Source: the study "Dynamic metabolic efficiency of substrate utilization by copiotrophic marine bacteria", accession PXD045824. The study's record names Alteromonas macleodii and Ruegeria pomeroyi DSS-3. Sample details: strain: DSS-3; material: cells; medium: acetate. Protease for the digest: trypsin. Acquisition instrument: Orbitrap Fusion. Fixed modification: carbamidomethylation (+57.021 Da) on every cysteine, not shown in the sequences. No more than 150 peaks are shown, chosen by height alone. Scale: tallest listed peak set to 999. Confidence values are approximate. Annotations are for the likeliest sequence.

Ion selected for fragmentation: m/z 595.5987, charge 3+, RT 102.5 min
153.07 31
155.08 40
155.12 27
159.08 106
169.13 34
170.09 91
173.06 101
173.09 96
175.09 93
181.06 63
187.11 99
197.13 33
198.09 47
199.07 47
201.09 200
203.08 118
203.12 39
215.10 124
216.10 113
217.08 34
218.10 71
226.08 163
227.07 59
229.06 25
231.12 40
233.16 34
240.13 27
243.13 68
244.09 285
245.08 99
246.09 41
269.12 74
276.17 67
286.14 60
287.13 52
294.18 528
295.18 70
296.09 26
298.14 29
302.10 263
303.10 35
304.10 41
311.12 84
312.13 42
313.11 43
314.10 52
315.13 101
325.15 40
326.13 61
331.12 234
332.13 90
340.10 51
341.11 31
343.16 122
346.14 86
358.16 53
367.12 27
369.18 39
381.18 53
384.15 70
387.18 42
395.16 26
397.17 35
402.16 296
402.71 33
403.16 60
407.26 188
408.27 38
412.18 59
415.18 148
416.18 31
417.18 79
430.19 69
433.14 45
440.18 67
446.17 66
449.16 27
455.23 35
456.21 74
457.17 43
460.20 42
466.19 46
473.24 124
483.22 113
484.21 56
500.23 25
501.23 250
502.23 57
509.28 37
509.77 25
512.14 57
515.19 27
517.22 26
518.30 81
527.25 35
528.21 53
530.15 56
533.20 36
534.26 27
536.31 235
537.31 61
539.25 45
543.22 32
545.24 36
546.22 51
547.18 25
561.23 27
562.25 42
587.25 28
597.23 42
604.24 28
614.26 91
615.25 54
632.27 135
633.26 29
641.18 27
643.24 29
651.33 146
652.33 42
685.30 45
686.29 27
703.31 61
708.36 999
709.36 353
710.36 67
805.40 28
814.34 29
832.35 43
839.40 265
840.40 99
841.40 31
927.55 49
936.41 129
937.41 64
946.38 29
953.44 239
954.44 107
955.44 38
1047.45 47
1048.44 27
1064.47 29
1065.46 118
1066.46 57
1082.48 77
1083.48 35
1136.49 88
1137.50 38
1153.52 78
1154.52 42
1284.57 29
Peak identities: 159.08 b2; 173.06 int GD; 173.09 int AE-CO; 175.09 int MA-CO; 187.11 int DV-CO; 198.09 int SQ-H2O; 201.09 int AE; 203.08 int MA; 203.12 int VM-CO; 215.10 int DV; 216.10 int SQ; 217.08 int DE-CO; 218.10 int NM-CO; 227.07 int DE-H2O; 231.12 int VM; 243.13 int EL; 244.09 int QD; 245.08 int DE; 246.09 int NM; 269.12 b3-H2O; 276.17 y2-H2O; 287.13 b3; 294.18 y2; 295.18 y2 iso1; 302.10 int GDE; 303.10 int GDE iso1; 304.10 int MGD; 313.11 int SQD-H2O; 315.13 int AEN; 331.12 int SQD; 332.13 int MAE; 343.16 int QDV; 346.14 int DVM; 358.16 int DEL; 384.15 b4-H2O; 402.16 b4; 403.16 b4 iso1; 407.26 y3; 408.27 y3 iso1; 415.18 int GDEL; 416.18 int GDEL iso1; 417.18 int DVMA; 430.19 int SQDV; 433.14 int MGDE; 446.17 int MAEN; 473.24 a5; 483.22 b5-H2O; 500.23 y13+++; 501.23 b5; 502.23 b5 iso1; 518.30 y4-H2O; 536.31 y4; 537.31 y4 iso1; 614.26 b6-H2O; 615.25 b6-NH3; 632.27 b6; 651.33 y5; 652.33 y5 iso1; 685.30 b7-H2O; 703.31 b7; 708.36 y6; 709.36 y6 iso1; 710.36 y6 iso2; 814.34 b8-H2O; 832.35 b8; 839.40 y7; 840.40 y7 iso1; 841.40 y7 iso2; 936.41 y8-NH3; 937.41 y8-NH3 iso1; 946.38 b9; 953.44 y8; 954.44 y8 iso1; 955.44 y8 iso2; 1064.47 y9-H2O; 1065.46 y9-NH3; 1066.46 y9-NH3 iso1; 1082.48 y9; 1083.48 y9 iso1; 1136.49 y10-NH3; 1137.50 y10-NH3 iso1; 1153.52 y10; 1154.52 y10 iso1; 1284.57 y11
Best hit: ASQDVMAENMGDELFK
P(correct): 0.99
Molecular formula: C74H117N19O28S2
Theoretical neutral mass: 1783.7757 Da
Mass error: -0.8 ppm
Matched intensity: 77%
From protein: Bacterial extracellular solute-binding protein, family 7 (SPO2573, Q5LQB9)
Location: 313-328
Order not fixed by the main ion series: A1-S2, F15-K16